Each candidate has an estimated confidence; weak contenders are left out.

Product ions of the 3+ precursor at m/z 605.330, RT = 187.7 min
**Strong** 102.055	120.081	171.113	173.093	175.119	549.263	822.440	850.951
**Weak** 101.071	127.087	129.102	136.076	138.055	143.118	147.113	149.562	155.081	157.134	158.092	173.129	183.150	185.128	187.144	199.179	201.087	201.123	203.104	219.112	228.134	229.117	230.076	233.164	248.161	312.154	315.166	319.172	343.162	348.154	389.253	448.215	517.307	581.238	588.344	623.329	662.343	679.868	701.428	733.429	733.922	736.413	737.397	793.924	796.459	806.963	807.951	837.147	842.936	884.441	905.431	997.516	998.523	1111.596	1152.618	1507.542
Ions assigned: 175.119 = y1+ +R; 319.172 = y3+ +SG; 448.215 = y4+ +E; 549.263 = y5+ +T; 662.343 = y6+ +I; 905.431 = y8+ +NE; 623.329 = y11++ +RAL; 679.868 = y12++ +L; 736.413 = y13++ +L; 793.924 = y14++ +D; 822.440 = y15++ +G; 850.951 = y16++ +G; 171.113 = b2+ +LG; 228.134 = b3+ +G; 343.162 = b4+ +D; 796.459 = b8+; 1152.618 = b11+ +LNE; 158.092 = y1-NH3+; 143.118 = a2+; 315.166 = a4+; 157.134 = int. AL-CO; 185.128 = int. AL; 201.123 = int. DL-CO; 229.117 = int. DL; 230.076 = int. GGD; 102.055 = Imm-E
Peptide: LGGDLLRALNEITESGR
Certainty: secure, 99%
Theoretical neutral mass: 1812.9694 Da
Matched intensity: 55%
Backbone bonds with an ion: 13 of 16
Protein match: Integrin beta-2 (ITGB2, P05107)
Position in protein: 149-165
Observed mass: 1812.968 Da
Residues the ladder does not order: R7-A8, N10-E11, S15-G16

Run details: Taxonomy: Homo sapiens. Enzyme used for proteolysis: trypsin. Fragmentation used: HCD.